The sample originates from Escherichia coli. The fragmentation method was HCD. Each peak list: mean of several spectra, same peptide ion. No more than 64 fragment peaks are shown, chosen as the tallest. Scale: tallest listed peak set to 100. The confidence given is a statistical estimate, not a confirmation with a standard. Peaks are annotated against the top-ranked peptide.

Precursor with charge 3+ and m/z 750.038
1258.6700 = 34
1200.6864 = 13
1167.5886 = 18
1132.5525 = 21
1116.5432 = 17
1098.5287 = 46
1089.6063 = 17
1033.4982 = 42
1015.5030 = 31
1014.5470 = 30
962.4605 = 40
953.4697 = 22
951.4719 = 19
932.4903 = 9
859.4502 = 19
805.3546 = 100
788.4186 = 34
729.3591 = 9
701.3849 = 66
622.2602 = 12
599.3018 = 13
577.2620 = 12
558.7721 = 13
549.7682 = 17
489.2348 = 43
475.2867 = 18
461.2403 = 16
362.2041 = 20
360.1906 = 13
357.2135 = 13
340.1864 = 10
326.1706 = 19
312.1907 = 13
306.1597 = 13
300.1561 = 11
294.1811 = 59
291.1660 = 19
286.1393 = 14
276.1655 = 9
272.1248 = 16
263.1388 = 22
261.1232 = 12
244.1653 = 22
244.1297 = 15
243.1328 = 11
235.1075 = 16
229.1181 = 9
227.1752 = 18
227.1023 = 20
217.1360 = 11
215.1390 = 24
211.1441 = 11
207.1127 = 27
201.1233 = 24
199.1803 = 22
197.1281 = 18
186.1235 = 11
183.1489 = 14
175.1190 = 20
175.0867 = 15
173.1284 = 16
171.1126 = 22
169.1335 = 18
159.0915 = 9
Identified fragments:
- y3 +SGK, 291.1660
- y4 +A, 362.2041
- y5 +L, 475.2867
- y7 +PE, 701.3849
- y8 +S, 788.4186
- y9 +A, 859.4502
- y10 +C, 962.4605
- y11 +A, 1033.4982
- b2 +YP, 261.1232
- b5 +TQS, 577.2620
- b7 +PM, 805.3546
- b10 +PLT, 1116.5432
- y2-H2O, 186.1235
- b10-H2O, 1098.5287
- internal PLT-H2O, 294.1811
- internal PLT, 312.1907
- internal PEL, 340.1864
Candidate peptides: {"YPTQSPMPLTVACASPELASGK": "99%"}
Calculated monoisotopic mass: 2247.0915 Da; Source protein: Ribonuclease E (rne, P21513); Protein's organism: Escherichia coli; Order not shown by the fragments: Y1-P2, T3-S5, P6-M7, P8-T10, P16-E17, S20-K22